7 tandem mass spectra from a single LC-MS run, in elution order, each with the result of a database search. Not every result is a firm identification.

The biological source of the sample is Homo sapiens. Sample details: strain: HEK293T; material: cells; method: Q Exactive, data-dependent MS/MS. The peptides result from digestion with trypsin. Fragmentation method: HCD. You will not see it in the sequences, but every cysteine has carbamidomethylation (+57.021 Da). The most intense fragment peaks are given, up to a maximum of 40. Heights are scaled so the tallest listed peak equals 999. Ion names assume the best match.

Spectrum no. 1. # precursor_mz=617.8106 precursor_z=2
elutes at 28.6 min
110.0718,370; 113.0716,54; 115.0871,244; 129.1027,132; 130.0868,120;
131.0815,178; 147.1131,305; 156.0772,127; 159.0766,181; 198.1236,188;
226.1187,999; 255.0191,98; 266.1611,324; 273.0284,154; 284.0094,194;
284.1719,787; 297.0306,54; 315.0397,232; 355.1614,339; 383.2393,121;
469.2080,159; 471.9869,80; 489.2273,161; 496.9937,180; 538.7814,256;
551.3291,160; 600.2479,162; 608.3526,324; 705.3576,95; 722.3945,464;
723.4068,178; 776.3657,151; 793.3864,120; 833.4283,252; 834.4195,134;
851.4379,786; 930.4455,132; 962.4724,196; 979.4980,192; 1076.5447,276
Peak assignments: y1 = 147.1131 | y2 = 284.1719 | y3 = 383.2393 | y5 = 551.3291 | y6 = 608.3526 | y7 = 722.3945 | y8 = 851.4379 | y9 = 979.4980 | y10 = 1076.5447 | y10++ = 538.7814 | b2 = 159.0766 | y1-H2O = 129.1027 | y1-NH3 = 130.0868 | y2-H2O = 266.1611 | y8-H2O = 833.4283 | y9-NH3 = 962.4724 | a2 = 131.0815 | int. PQ-CO = 198.1236 | int. PQ = 226.1187 | int. PQE = 355.1614 | int. PQEN = 469.2080 | imm(H) = 110.0718
Possible identities: {"ASPQENGPAVHK": "99%"}

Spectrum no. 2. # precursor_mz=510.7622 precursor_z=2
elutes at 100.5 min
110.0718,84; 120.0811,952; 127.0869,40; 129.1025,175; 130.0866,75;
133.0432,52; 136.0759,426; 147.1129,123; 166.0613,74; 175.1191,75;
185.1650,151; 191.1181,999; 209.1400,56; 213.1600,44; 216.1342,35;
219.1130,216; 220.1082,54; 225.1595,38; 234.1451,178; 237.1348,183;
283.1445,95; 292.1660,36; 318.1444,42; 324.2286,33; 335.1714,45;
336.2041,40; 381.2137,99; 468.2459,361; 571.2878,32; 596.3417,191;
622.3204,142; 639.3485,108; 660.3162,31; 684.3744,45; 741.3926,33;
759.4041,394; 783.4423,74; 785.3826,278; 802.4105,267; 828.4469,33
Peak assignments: y1 = 147.1129 | y2 = 234.1451 | y3 = 381.2137 | y4 = 468.2459 | y5 = 596.3417 | y6 = 759.4041 | y1-H2O = 129.1025 | y1-NH3 = 130.0866 | y2-H2O = 216.1342 | y6-H2O = 741.3926 | int. YK = 292.1660 | imm(F) = 120.0811 | imm(Y) = 136.0759
Possible identities: {"[+43.0058]-AFYKSFSK": "95%"}

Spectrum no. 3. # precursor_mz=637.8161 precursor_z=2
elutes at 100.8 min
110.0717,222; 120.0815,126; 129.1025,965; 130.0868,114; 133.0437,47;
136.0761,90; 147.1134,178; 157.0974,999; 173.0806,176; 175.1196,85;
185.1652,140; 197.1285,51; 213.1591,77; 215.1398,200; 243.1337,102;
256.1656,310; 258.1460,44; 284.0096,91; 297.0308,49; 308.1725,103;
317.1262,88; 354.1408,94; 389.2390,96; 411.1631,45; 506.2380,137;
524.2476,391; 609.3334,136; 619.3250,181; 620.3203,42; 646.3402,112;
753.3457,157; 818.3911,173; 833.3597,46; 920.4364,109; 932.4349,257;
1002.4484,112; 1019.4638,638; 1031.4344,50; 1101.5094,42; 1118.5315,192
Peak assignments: y1 = 147.1134 | y3 = 389.2390 | y5 = 646.3402 | y7 = 818.3911 | y8 = 932.4349 | y9 = 1019.4638 | y10 = 1118.5315 | b1 = 157.0974 | b2 = 256.1656 | y1-NH3 = 130.0868 | y2-H2O = 258.1460 | y10-NH3 = 1101.5094 | a1 = 129.1025 | int. LE-CO = 215.1398 | int. LE = 243.1337
Possible identities: {"[+43.0058]-IVSNGDEQLEK": "99%"}

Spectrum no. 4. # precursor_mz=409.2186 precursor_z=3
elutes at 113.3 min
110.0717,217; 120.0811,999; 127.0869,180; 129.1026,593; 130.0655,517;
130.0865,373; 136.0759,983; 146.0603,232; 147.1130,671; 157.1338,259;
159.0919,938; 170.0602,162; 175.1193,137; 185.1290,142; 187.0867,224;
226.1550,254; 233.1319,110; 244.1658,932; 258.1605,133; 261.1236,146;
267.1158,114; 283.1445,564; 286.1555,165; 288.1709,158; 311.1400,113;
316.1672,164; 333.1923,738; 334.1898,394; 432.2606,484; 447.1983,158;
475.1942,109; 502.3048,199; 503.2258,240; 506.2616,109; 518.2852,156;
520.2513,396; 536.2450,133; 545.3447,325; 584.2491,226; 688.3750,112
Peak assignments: y1 = 147.1130 | y2 = 333.1923 | y3 = 432.2606 | y4 = 545.3447 | b2 = 261.1236 | b5 = 584.2491 | y1-H2O = 129.1026 | y1-NH3 = 130.0865 | y2-NH3 = 316.1672 | b3-CH4SO = 334.1898 | b5-CH4SO = 520.2513 | a2 = 233.1319 | imm(H) = 110.0717 | imm(W) = 159.0919
Possible identities: {"M[+15.9949]IHEGPLVWK": "99%"}

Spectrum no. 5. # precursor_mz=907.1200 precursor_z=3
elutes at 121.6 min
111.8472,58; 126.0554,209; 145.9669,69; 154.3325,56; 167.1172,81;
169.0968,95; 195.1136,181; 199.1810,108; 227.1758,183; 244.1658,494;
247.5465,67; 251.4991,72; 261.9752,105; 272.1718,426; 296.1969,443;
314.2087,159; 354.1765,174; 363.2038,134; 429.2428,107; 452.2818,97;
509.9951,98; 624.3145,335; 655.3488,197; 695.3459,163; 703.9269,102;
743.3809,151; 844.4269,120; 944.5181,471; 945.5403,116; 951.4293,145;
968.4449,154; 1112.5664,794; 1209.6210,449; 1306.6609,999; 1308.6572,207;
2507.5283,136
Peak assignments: y2 = 244.1658 | y4 = 429.2428 | y6 = 655.3488 | y11 = 1112.5664 | y12 = 1209.6210 | y13 = 1306.6609 | b2 = 227.1758 | b3 = 314.2087 | b3-H2O = 296.1969 | a2 = 199.1810 | int. PP-CO = 167.1172 | int. PA = 169.0968 | int. PP = 195.1136 | int. PGAQ = 354.1765 | int. PPPA = 363.2038
Possible identities: {"LLSMPGAQGAAAAGSEPPPATTSPEGQPK via the M+1 peak": "90%"}

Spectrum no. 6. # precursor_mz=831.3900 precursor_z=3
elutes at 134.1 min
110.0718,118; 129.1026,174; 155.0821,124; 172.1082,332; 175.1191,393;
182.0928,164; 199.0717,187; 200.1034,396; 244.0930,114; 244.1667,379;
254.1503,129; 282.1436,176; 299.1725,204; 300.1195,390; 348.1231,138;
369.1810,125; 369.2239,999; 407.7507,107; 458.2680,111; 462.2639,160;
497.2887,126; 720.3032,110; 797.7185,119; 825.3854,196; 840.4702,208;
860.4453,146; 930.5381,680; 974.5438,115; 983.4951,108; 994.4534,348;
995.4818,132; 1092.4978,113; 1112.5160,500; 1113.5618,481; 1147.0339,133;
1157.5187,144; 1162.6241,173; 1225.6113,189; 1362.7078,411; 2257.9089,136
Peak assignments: y1 = 175.1191 | y3 = 369.2239 | y4 = 497.2887 | y8 = 983.4951 | y9 = 1112.5160 | y10 = 1225.6113 | b2 = 200.1034 | b3 = 299.1725 | b2-H2O = 182.0928 | b3-NH3 = 282.1436 | b4-NH3 = 369.1810 | a2 = 172.1082 | p-NH3+++ = 825.3854 | imm(H) = 110.0718
Possible identities: {"QAVSELDEEQHLEDEELQPPR via the M+1 peak": "55%", "QAVSELDEEQ[+0.9840]HLEDEELQPPR": "35%"}
A deamidated peptide is hard to tell from a heavier isotope of the unmodified one.

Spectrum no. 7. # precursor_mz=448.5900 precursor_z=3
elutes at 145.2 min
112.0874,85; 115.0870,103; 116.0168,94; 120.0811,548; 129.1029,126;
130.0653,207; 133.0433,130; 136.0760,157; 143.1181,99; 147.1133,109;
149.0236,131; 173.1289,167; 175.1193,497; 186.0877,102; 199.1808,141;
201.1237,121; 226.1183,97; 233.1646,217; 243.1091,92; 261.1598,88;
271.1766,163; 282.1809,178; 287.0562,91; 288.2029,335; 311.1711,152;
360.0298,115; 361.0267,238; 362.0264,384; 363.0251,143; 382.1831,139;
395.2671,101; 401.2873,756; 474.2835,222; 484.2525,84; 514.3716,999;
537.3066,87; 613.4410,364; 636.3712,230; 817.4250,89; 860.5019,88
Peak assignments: y1 = 175.1193 | y2 = 288.2029 | y3 = 401.2873 | y4 = 514.3716 | y5 = 613.4410 | y7 = 860.5019 | b2 = 186.0877 | b3 = 243.1091 | b5 = 484.2525 | y2-NH3 = 271.1766 | imm(R-NH3) = 112.0874 | imm(C(cam)) = 133.0433
Possible identities: {"ANGLQSCVIIIR": "90%"}